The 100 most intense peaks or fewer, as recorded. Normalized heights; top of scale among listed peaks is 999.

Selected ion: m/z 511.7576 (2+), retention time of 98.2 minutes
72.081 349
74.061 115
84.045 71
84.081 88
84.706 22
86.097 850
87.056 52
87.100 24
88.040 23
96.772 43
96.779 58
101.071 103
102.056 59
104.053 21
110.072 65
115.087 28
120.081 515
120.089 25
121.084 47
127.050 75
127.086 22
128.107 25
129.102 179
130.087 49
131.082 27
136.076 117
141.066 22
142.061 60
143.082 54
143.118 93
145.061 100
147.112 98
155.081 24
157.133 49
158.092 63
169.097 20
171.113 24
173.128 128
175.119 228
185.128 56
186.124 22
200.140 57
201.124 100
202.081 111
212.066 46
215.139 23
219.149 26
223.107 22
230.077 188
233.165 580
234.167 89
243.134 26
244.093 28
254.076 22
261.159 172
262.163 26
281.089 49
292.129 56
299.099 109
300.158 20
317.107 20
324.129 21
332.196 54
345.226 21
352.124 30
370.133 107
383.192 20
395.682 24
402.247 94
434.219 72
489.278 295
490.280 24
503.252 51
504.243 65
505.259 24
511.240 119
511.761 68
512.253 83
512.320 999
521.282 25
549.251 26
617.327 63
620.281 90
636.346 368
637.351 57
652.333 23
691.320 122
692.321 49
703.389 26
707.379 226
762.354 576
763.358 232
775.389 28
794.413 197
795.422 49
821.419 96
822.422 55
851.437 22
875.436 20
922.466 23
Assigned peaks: y1 (175.119) | y3 (434.219) | y4 (549.251) | y5 (620.281) | y6 (691.320) | y7 (762.354) | y8 (875.436) | b2 (261.159) | b3 (332.196) | y1-NH3 (158.092) | a2 (233.165) | parent^2 (511.761) | AA-CO internal (115.087) | AA internal (143.082) | IA-CO internal (157.133) | IA internal (185.128) | Imm-V (72.081) | Imm-L/I (86.097) | Imm-D (88.040) | Imm-F (120.081) | Imm-L/I isotope (87.100) | Imm-F isotope (121.084) | a2 isotope (234.167) | b2 isotope (262.163) | y6 isotope (692.321) | y7 isotope (763.358)
Ranked matches: {"FIAAADVC(cam)R": 0.99}
Formula: C44H71N13O13S
Error: -0.8 ppm
Explained intensity: 43%
Bonds covered: 7 of 8
Observed mass: 1021.501 Da
Specificity: one end was not made by the enzyme
Order taken from the database: V7-C8

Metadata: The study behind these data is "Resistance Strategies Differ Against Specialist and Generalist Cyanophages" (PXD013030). Experimental condition: organism: Synechococcus; treatment: cyanophage infection. Enzyme used for proteolysis: trypsin. Mass spectrometer Q Exactive, fragmentation HCD.